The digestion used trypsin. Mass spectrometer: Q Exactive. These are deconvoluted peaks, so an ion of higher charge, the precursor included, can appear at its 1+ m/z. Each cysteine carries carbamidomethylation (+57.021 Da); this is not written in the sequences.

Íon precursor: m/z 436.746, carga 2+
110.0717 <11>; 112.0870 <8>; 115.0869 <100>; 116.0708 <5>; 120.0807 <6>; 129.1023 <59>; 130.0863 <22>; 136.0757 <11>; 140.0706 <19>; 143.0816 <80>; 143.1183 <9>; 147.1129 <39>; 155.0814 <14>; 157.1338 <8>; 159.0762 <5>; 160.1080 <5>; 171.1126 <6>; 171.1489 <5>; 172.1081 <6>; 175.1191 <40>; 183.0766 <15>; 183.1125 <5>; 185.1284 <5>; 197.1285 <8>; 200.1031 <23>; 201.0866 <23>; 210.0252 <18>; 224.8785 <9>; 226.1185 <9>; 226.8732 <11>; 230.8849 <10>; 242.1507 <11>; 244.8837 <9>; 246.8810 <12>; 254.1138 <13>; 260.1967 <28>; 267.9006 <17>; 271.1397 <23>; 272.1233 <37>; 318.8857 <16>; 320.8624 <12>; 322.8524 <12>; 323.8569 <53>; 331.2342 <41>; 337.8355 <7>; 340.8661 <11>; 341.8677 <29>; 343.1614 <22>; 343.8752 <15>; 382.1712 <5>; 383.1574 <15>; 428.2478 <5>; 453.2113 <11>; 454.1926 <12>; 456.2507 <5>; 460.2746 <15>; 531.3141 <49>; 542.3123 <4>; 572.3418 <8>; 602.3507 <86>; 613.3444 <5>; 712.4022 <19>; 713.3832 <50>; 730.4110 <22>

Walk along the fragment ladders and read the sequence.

The precursor m/z of 436.746 at charge 2+ translates to a neutral mass of 871.477 Da.

Stepping through the y ions from the C-terminus, beginning from water plus a proton (19.018):
y1 147.1129: +128.0951 = K
y2 260.1967: +113.0838 = L/I
y3 331.2342: +71.0375 = A
y4 460.2746: +129.0404 = E
y5 531.3141: +71.0395 = A
y6 602.3507: +71.0366 = A
y7 730.4110: +128.0603 = Q
Subtract the last y ion from the whole peptide (MH+): 142.07 = a gap consistent with A + A

b ladder as read from the N-terminus, with a proton (1.007) as the base:
b2 143.0816: +142.0743 = a gap consistent with A + A
b3 271.1397: +128.0581 = Q

That gives <gap 142.0743>QAAEALK; these steps do not settle the rest. Leu and Ile weigh the same, so both are written L.

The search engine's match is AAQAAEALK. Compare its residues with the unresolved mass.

AA weighs 142.074, for the gap of 142.0743.
Total: 871.476 Da calculated, 871.477 Da from the precursor.

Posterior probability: 99%
Fragment annotation:
| m/z | ion |
|---|---|
| 115.0869 | a2 |
| 129.1023 | y1-18 |
| 130.0863 | y1-17 |
| 143.0816 | b2 |
| 147.1129 | y1 |
| 157.1338 | internal AL-28 |
| 172.1081 | internal AQ-28 |
| 183.0766 | internal AE-18 |
| 185.1284 | internal AL |
| 200.1031 | internal AQ |
| 201.0866 | internal AE |
| 254.1138 | b3-17 |
| 260.1967 | y2 |
| 271.1397 | b3 |
| 272.1233 | internal AAE |
| 331.2342 | y3 |
| 343.1614 | internal AAEA |
| 460.2746 | y4 |
| 531.3141 | y5 |
| 602.3507 | y6 |
| 712.4022 | y7-18 |
| 713.3832 | y7-17 |
| 730.4110 | y7 |